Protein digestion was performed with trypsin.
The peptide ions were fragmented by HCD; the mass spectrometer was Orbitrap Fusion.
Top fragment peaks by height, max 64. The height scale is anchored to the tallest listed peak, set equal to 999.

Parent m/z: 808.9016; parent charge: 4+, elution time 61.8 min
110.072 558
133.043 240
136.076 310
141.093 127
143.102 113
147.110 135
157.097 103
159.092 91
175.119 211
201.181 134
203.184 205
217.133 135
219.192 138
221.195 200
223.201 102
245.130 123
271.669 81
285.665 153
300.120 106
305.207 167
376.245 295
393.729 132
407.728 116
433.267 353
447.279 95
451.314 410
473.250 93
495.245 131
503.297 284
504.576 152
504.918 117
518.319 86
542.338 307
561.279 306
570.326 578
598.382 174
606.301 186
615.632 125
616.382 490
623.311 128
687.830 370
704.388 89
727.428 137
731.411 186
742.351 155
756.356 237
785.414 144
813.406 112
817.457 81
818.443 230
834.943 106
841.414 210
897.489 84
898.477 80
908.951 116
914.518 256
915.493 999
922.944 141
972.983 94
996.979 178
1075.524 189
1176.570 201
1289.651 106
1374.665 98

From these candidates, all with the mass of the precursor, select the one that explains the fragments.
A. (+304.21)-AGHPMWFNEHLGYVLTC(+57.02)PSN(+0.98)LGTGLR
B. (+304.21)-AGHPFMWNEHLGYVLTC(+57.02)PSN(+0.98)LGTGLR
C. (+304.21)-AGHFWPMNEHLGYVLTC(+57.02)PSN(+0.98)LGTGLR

B fits best.

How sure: 99%
Ion assignments: 915.49 = y9; 570.33 = b3; 110.07 = imm(H); 616.38 = y6; 687.83 = b9(2+); 433.27 = b2; 136.08 = imm(Y); 542.34 = a3; 561.28 = b12(3+); 376.25 = b1; 503.30 = y5; 133.04 = imm(C(cam)); 756.36 = b10(2+); 818.44 = y8; 175.12 = y1; 841.41 = b12(2+); 1176.57 = y11; 1075.52 = y10; 731.41 = y7; 285.67 = b3(2+); 504.58 = b10(3+); 922.94 = b13(2+); 217.13 = internal PF-CO; 623.31 = b8(2+); 615.63 = b13(3+); 245.13 = internal PF; 407.73 = b5(2+); 1289.65 = y12; 300.12 = internal PSN(+0.98); 1374.67 = b9; 473.25 = b6(2+); 159.09 = imm(W); 897.49 = y9-H2O; 898.48 = y9-NH3